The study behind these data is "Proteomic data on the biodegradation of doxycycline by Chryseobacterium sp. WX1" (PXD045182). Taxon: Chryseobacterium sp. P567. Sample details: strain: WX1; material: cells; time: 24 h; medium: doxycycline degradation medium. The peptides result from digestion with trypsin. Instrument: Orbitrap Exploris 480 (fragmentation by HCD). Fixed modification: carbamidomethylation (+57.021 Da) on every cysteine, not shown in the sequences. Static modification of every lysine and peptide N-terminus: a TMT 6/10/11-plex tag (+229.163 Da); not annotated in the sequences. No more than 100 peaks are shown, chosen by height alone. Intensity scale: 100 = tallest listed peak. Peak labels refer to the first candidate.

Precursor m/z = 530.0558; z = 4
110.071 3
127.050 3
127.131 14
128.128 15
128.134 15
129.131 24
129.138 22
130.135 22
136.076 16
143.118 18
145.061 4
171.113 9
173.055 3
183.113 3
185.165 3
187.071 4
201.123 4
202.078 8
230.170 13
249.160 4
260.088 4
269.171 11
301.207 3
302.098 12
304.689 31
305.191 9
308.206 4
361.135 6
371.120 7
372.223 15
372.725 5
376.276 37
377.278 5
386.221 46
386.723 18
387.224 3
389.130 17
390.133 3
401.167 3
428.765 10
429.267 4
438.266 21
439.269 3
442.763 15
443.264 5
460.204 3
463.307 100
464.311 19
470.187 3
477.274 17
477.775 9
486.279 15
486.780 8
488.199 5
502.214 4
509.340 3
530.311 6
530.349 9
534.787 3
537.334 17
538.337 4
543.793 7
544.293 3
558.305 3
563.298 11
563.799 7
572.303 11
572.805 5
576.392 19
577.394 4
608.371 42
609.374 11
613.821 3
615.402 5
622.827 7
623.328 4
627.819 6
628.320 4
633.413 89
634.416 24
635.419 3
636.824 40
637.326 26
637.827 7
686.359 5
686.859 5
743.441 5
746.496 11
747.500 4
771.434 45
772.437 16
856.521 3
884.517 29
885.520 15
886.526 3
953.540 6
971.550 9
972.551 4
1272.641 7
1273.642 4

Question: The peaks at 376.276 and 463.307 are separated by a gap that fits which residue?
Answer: Gap of 87.031 observed, consistent with residue mass 87.032 for serine (S).

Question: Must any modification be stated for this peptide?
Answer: Yes, report deamidation on N8.

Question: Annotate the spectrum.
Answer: y1 376.28, y2 463.31, y3 576.39, y4 633.41, y5 746.50, b1 301.21, b2 438.27, b3 537.33, b3^2 269.17, b4 608.37, b4^2 304.69, b5 771.43, b5^2 386.22, b6 884.52, b6^2 442.76, b7 971.55, b7^2 486.28, b8^2 543.79, b9^2 572.30, b10 1272.64, b10^2 636.82, b11^2 686.36, y4-H2O 615.40, y4-H2O^2 308.21, b7-H2O 953.54, b7-H2O^2 477.27, b8-H2O^2 534.79, b9-H2O^2 563.30, b10-H2O^2 627.82, a3 509.34, a5 743.44, a6 856.52, internal VA-CO 143.12, internal N[+0.9840]G-CO 145.06, internal VA 171.11, internal N[+0.9840]G 173.06, internal IS-H2O 183.11, internal GE 187.07, internal IS 201.12, internal SN[+0.9840]G 260.09, internal N[+0.9840]GE 302.10, internal SN[+0.9840]GE 389.13, internal N[+0.9840]GEV 401.17, imm. H 110.07, imm. Y 136.08, whole tag 230.17, tag reporter 127.13, tag reporter 128.13, tag reporter 128.13, tag reporter 129.13, tag reporter 129.14, tag reporter 130.14, b4^2 isotope 305.19, y1 isotope 377.28, b5^2 isotope 386.72, b5^2 2nd isotope 387.22, internal SN[+0.9840]GE isotope 390.13, b2 isotope 439.27, b6^2 isotope 443.26, y2 isotope 464.31, b7-H2O^2 isotope 477.78, b7^2 isotope 486.78, b3 isotope 538.34, b8^2 isotope 544.29, b9-H2O^2 isotope 563.80, b9^2 isotope 572.81, y3 isotope 577.39, b4 isotope 609.37, b10-H2O^2 isotope 628.32, y4 isotope 634.42, y4 2nd isotope 635.42, b10^2 isotope 637.33, b10^2 2nd isotope 637.83, b11^2 isotope 686.86, y5 isotope 747.50, b5 isotope 772.44, b6 isotope 885.52, b6 2nd isotope 886.53, b7 isotope 972.55, b10 isotope 1273.64

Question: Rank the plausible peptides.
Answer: AHVAYISN[+0.9840]GEVIGLSK 99%

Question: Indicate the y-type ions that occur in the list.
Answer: y1, y2, y3, y4 and y5.